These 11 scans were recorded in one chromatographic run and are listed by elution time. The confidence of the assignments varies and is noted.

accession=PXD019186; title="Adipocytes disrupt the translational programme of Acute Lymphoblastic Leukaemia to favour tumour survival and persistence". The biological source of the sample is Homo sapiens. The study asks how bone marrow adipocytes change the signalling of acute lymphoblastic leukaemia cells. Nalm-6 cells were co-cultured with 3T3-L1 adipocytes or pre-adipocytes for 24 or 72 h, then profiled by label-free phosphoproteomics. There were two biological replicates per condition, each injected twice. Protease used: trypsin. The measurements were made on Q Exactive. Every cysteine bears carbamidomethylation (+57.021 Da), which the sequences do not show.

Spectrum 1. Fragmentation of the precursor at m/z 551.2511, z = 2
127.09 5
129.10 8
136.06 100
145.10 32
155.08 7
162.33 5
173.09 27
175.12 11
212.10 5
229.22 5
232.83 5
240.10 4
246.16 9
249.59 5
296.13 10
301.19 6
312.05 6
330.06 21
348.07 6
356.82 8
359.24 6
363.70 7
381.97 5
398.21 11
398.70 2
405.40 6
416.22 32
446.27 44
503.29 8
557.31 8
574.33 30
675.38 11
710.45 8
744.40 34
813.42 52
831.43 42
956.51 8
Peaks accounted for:
mz,ion
175.12,y1 +R
246.16,y2 +A
359.24,y3 +L
446.27,y4 +S
574.33,y5 +Q
675.38,y6 +T
173.09,b2 +AT
557.31,y5-17
744.40,y7-98
831.43,y8-98
416.22,y8-98^2+
155.08,b2-18
145.10,a2
Assignment: ATSS[Phospho]TQSLAR (95%)
Precursor neutral mass: 1100.488 Da

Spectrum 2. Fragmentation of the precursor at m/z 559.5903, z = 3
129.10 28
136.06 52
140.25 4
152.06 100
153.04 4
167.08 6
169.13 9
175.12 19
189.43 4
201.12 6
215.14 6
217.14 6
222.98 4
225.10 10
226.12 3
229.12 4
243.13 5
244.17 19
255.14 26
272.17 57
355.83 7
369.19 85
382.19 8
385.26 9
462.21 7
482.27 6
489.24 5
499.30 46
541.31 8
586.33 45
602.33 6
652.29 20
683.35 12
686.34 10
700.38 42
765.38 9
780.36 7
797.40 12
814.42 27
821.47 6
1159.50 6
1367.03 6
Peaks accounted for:
mz,ion
175.12,y1 +R
272.17,y2 +P
385.26,y3 +I
499.30,y4 +N
586.33,y5 +S
700.38,y6 +N
814.42,y7 +N
382.19,b3 +LMH
255.14,y2-17
482.27,y4-17
683.35,y6-17
797.40,y7-17
652.29,b6-98
765.38,b7-98
217.14,a2
225.10,internal HS
Assignment: LMHSNS[Phospho]LNNSNIPR (50%); or LMHS[Phospho]NSLNNSNIPR (50%)
Precursor neutral mass: 1675.749 Da

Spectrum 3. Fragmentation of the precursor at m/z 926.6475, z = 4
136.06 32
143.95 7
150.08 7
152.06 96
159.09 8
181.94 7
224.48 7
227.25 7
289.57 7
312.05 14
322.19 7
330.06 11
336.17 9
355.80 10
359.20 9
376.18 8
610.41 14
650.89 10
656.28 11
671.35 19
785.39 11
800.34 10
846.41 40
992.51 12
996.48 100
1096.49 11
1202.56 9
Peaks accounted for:
mz,ion
359.20,y3 +PSR
671.35,y6 +PNT
785.39,y7 +N
996.48,y9 +PN
336.17,b3 +TPH
159.09,imm(W)
Assignment: TPHYGSQT[Phospho]PLHDGSRT[Phospho]PAQSGAWDPNNPNTPSR (15%); or TPHYGSQT[Phospho]PLHDGSRTPAQS[Phospho]GAWDPNNPNTPSR (5%); or TPHYGSQT[Phospho]PLHDGS[Phospho]RTPAQSGAWDPNNPNTPSR (5%); or TPHYGS[Phospho]QT[Phospho]PLHDGSRTPAQSGAWDPNNPNTPSR (5%)
Precursor neutral mass: 3702.561 Da

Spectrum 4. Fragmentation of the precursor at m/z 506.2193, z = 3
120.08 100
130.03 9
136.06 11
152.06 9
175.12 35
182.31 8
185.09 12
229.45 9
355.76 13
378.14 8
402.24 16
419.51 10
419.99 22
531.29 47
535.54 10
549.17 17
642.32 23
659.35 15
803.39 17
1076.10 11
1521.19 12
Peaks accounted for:
mz,ion
175.12,y1 +R
402.24,y3 +NL
531.29,y4 +E
659.35,y5 +Q
185.09,b2 +SP
642.32,y5-17
549.17,b6-18
120.08,imm(F)
Assignment: SPS[Phospho]GSAFGSQENLR (55%); or S[Phospho]PSGSAFGSQENLR (20%); or SPSGS[Phospho]AFGSQENLR (15%)
Precursor neutral mass: 1515.636 Da

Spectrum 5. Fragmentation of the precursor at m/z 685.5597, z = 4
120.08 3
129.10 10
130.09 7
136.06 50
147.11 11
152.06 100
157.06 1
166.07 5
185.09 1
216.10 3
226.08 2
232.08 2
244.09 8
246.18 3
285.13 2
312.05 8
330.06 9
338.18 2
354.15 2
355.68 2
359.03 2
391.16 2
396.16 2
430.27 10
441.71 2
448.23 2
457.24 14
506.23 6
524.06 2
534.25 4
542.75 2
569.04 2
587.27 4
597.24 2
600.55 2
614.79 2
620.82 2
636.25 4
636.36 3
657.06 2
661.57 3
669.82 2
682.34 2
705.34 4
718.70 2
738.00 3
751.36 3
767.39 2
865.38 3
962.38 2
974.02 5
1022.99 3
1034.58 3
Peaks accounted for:
mz,ion
147.11,y1 +K
246.18,y2 +V
430.27,y4 +PS
441.71,y7^2+ +RES[Phospho]
506.23,y8^2+ +E
682.34,y18^3+
244.09,b2 +NE
391.16,b3 +F
962.38,b8
129.10,y1-18
130.09,y1-17
865.38,y7-17
457.24,y8-98^2+
974.02,y18-98^2+
226.08,b2-18
597.24,b5-98
216.10,a2
120.08,imm(F)
Assignment: NEFHS[Phospho]PIGLTRPSPDERES[Phospho]PSVK (85%)
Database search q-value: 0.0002 | Precursor neutral mass: 2738.210 Da

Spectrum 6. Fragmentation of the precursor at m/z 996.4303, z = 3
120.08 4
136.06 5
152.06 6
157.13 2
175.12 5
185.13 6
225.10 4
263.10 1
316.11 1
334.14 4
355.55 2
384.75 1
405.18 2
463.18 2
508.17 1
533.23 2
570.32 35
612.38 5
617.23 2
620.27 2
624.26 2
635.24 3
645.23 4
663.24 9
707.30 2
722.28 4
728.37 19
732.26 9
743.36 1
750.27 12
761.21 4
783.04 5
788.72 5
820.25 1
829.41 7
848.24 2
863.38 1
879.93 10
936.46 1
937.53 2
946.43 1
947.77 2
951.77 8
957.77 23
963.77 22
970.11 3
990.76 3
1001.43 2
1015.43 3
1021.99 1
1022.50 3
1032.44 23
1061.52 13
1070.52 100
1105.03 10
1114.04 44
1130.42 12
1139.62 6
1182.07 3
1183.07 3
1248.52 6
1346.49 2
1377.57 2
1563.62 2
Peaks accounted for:
mz,ion
175.12,y1 +R
612.38,y5
384.75,y6^2+ +R
1139.62,y10
570.32,y10^2+
728.37,y13^2+ +NSD
829.41,y15^2+ +SD
879.93,y16^2+ +T
936.46,y17^2+ +L
1021.99,y19^2+ +NG
1070.52,y20^2+ +P
1114.04,y21^2+ +S
761.21,b6
848.24,b7 +S
937.53,y8-17
1061.52,y20-18^2+
1105.03,y21-18^2+
663.24,b6-98
750.27,b7-98
820.25,a7
963.77,p-98^3+
990.76,p-17^3+
225.10,internal HS
1022.50,y19^2+ iso1
Assignment: [Gln->pyro-Glu]-QS[Phospho]SEEHSPNGLTSDNSDGQGERPLNLR (45%); or [Gln->pyro-Glu]-QSS[Phospho]EEHSPNGLTSDNSDGQGERPLNLR (45%)
Precursor neutral mass: 2986.269 Da

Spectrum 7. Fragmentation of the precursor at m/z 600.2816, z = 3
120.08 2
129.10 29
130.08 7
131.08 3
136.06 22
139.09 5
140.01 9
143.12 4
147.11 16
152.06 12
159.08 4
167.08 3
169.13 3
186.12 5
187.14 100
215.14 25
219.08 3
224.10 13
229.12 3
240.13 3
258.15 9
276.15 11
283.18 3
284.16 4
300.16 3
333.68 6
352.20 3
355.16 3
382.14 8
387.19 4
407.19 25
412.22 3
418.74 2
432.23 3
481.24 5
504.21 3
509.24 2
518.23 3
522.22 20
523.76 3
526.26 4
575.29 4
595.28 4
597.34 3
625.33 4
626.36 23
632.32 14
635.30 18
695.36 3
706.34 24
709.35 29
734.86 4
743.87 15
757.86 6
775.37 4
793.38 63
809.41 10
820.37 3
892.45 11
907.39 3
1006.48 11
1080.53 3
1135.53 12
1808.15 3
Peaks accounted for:
mz,ion
147.11,y1 +K
276.15,y2 +E
407.19,y3 +M
522.22,y4 +D
635.30,y5 +L
706.34,y6 +A
793.38,y7 +S
892.45,y8 +V
1135.53,y10 +EN
632.32,y11^2+ +K
709.35,y13^2+ +PG
215.14,b2 +TL
382.14,b3 +S[Phospho]
907.39,b8
129.10,y1-18
130.08,y1-17
258.15,y2-18
504.21,y4-18
775.37,y7-18
743.87,y14-98^2+
284.16,b3-98
809.41,b8-98
187.14,a2
131.08,internal SA-28
159.08,internal SA
186.12,internal GK
229.12,internal LD
283.18,internal PGK
300.16,internal ALD
387.19,internal SALD
412.22,internal PGKE
526.26,internal PGKEN
625.33,internal PGKENV
Assignment: TLS[Phospho]PGKENVSALDMEK (99%)
Precursor neutral mass: 1797.823 Da

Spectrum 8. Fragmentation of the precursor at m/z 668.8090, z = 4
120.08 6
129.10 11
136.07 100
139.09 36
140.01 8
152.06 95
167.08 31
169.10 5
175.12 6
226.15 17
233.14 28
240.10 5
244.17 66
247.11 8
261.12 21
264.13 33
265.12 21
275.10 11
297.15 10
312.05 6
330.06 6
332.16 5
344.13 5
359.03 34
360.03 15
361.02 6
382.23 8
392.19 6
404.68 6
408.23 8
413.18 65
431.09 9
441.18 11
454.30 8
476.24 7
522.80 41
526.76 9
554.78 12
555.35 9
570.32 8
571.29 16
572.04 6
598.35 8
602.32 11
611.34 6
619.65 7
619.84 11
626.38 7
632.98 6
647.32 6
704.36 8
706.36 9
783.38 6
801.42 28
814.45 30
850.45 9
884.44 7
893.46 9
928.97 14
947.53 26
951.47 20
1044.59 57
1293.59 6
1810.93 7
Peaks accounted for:
mz,ion
244.17,y2 +PK
454.30,y4 +PL
555.35,y5 +T
626.38,y6 +A
382.23,y7^2+ +H
947.53,y9 +PS
1044.59,y10 +P
522.80,y10^2+
129.10,y1-18
226.15,y2-18
275.10,b2-18
265.12,a2
332.16,internal PYA
Assignment: EYSPPYAPSHQQY[Phospho]PPSHATPLPK (30%); or EYSPPY[Phospho]APSHQQYPPSHATPLPK (30%); or EYSPPYAPS[Phospho]HQQYPPSHATPLPK (15%); or EYS[Phospho]PPYAPSHQQYPPSHATPLPK (10%)
Precursor neutral mass: 2671.207 Da

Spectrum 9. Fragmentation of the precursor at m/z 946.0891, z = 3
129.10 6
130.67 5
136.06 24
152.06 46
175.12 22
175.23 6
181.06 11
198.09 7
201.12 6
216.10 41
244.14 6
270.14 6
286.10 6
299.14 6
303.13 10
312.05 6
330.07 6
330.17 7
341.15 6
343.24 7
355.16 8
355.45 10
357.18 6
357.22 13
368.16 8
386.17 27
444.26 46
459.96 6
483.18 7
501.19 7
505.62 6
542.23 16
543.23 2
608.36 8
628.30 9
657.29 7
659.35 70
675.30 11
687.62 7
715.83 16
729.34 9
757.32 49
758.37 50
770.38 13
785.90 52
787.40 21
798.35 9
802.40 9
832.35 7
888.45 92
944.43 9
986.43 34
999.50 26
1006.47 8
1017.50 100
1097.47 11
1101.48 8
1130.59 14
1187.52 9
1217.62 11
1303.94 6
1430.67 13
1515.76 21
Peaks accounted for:
mz,ion
175.12,y1 +R
542.23,y4 +SLS[Phospho]
757.32,y6 +SQ
986.43,y8 +TQ
216.10,b2 +SQ
303.13,b3 +S
675.30,b7
244.14,y2-98
357.22,y3-98
444.26,y4-98
659.35,y6-98
787.40,y7-98
888.45,y8-98
1017.50,y9-98
1097.47,y9-18
1130.59,y10-98
1217.62,y11-98
1515.76,y14-98
758.37,y14-98^2+
798.35,y14-18^2+
198.09,b2-18
286.10,b3-17
501.19,b5-18
657.29,b7-18
944.43,b10-18
201.12,internal SL
299.14,internal PSN
330.17,internal SLE
386.17,internal SPSN
628.30,internal PSNSLE
Assignment: SQSSEGVSSLSSSPSNSLETQSQSLS[Phospho]R (95%)
Precursor neutral mass: 2835.245 Da

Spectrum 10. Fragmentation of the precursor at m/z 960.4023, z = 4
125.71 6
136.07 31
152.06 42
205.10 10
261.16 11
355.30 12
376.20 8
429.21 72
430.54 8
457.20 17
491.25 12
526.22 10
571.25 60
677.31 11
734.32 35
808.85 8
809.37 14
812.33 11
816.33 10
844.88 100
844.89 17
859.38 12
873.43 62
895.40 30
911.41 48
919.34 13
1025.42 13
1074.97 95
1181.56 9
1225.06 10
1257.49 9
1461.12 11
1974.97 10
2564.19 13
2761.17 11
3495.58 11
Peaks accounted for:
mz,ion
261.16,y2 +NK
491.25,y4 +TE
677.31,y6 +AD
873.43,y8 +PV
844.88,y15^2+
895.40,y16^2+ +T
1074.97,y19^2+ +TEE
457.20,b4-98
571.25,b5-98
734.32,b6-98
Assignment: [Gln->pyro-Glu]-QIS[Phospho]YNYSDLDQSNVTEETPEGEEHHPVADTENK (75%); or [Gln->pyro-Glu]-QISYNYSDLDQS[Phospho]NVTEETPEGEEHHPVADTENK (5%)
Precursor neutral mass: 3837.580 Da

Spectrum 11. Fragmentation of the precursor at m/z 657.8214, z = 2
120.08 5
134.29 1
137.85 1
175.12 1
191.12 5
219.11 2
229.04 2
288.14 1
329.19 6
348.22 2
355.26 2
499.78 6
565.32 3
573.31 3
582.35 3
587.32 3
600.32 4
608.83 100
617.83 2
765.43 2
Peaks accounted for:
mz,ion
175.12,y1 +R
329.19,y3 +PG
582.35,y5 +PR
348.22,y6^2+ +L
219.11,b2 +AF
565.32,y5-17
765.43,y7-17
499.78,y9-98^2+
573.31,y10-98^2+
288.14,b3-98
191.12,a2
608.83,p-98^2+
120.08,imm(F)
Assignment: AFS[Phospho]FSLPRPGR (95%); or AFSFS[Phospho]LPRPGR (5%)
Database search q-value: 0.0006 | Precursor neutral mass: 1313.628 Da